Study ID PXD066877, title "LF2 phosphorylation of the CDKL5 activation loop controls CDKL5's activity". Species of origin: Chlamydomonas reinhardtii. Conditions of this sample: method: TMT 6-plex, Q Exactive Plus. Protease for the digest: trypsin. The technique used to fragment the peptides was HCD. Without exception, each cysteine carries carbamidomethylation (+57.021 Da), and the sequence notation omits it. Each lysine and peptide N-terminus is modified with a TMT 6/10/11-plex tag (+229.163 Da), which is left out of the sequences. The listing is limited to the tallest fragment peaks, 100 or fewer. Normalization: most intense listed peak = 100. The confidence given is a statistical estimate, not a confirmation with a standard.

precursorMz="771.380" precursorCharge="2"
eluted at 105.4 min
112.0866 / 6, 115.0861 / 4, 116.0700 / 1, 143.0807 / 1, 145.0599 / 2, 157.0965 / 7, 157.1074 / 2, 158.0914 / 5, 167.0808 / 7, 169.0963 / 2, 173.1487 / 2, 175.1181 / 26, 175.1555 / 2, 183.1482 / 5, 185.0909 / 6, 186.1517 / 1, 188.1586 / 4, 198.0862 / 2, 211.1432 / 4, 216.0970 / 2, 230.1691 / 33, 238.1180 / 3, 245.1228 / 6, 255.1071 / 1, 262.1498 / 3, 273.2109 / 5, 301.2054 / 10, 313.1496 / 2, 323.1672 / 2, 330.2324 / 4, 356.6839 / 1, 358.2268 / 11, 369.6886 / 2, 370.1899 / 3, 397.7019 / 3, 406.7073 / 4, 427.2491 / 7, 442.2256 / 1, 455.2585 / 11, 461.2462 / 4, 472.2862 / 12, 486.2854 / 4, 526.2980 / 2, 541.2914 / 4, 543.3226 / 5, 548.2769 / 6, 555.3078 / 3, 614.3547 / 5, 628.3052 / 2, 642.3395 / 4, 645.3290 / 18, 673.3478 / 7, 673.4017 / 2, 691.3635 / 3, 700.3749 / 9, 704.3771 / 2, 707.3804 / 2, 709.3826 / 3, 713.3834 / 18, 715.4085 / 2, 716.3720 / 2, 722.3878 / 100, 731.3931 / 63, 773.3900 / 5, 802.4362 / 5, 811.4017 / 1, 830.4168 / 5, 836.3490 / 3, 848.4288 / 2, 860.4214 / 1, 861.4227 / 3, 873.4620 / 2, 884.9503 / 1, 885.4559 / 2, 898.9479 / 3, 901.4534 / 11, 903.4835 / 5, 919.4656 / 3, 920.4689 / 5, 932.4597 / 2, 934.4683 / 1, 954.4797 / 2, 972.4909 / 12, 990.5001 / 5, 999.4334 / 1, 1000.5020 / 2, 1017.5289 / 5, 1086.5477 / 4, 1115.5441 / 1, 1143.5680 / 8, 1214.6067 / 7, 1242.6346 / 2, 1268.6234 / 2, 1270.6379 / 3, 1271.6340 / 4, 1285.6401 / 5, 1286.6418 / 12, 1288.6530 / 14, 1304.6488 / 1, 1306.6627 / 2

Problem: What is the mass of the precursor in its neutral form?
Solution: With 1.00728 as the proton mass, (m/z − 1.00728) × 2 = 1540.745 Da.

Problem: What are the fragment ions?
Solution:
- 175.1181: y1 +R
- 262.1498: y2 +S
- 472.2862: y4 +PL
- 543.3226: y5 +A
- 614.3547: y6 +A
- 715.4085: y7 +T
- 802.4362: y8 +S
- 903.4835: y9 +T
- 1017.5289: y10 +N
- 301.2054: b1 +A
- 358.2268: b2 +G
- 999.4334: b8
- 157.1074: y1-H2O
- 158.0914: y1-NH3
- 245.1228: y2-NH3
- 455.2585: y4-NH3
- 526.2980: y5-NH3
- 1000.5020: y10-NH3
- 1086.5477: y11-H3PO4
- 1143.5680: y12-H3PO4
- 427.2491: b3-H3PO4
- 541.2914: b4-H3PO4
- 642.3395: b5-H3PO4
- 830.4168: b7-H3PO4
- 901.4534: b8-H3PO4
- 972.4909: b9-H3PO4
- 273.2109: a1
- 330.2324: a2
- 722.3878: parent-H3PO4²⁺
- 115.0861: internal AA-CO
- 143.0807: internal AA
- 169.0963: internal AP
- 183.1482: internal PL-CO
- 198.0862: internal NT-H2O
- 211.1432: internal PL
- 216.0970: internal NT
- 112.0866: imm(R-NH3)
- 230.1691: cleaved tag

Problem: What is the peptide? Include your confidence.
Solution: AGS(ph)NTSTAAPLSR (99%)